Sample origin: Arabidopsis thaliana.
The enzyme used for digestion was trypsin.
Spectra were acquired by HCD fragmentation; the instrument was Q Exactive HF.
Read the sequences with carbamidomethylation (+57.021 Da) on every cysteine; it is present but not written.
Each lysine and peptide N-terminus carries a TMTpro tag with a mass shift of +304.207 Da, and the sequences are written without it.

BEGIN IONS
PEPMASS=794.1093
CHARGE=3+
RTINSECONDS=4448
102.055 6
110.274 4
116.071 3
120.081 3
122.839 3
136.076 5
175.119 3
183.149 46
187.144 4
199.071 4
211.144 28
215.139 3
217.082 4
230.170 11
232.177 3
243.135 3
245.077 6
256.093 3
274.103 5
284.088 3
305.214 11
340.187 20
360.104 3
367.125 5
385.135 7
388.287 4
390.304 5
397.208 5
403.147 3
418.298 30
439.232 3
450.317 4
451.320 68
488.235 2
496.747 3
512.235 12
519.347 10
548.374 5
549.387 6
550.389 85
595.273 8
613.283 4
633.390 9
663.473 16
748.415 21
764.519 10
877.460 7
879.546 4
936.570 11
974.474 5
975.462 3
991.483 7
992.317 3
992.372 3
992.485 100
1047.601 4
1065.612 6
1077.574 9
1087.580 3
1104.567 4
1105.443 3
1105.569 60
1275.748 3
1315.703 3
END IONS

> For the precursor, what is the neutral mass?
2379.306 Da, the result of (m/z minus 1.00728) times 3.

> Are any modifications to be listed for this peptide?
Nope.

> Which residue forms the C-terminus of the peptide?
K, lysine.

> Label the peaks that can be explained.
102.06: imm. E | 183.15: internal LP-CO | 187.14: internal TI-CO | 199.07: internal DT-H2O | 211.14: internal LP | 215.14: internal TI | 217.08: internal DT | 243.14: internal IE | 245.08: internal DE | 256.09: internal GDT-H2O | 274.10: internal GDT | 305.21: tag ion | 340.19: internal PIE | 360.10: internal DED | 390.30: a1 | 397.21: internal PIEG | 403.15: internal EGDT | 418.30: b1 | 451.32: y1 | 512.24: internal PIEGD | 519.35: b2 | 550.39: y2 | 613.28: internal PIEGDT | 633.39: b3 | 663.47: y3 | 748.42: b4 | 764.52: y4 | 877.46: b5 | 879.55: y5 | 936.57: y6 | 974.47: b6-H2O | 975.46: b6-NH3 | 992.49: b6 | 1047.60: y7-H2O | 1065.61: y7 | 1077.57: a7 | 1105.57: b7 | 1275.75: y9 | 1315.70: b9

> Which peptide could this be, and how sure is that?
ITNDEDLPIEGDTIVK (prob. 0.99)

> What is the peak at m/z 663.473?
m/z 663.473 is due to y3, that is, the last 3 residues (IVK), charge 1+.

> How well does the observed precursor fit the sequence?
Error in ppm: +1.3 (calculated m/z 794.1083).

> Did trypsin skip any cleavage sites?
No site was missed.

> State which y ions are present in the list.
y1, y2, y3, y4, y5, y6, y7 and y9.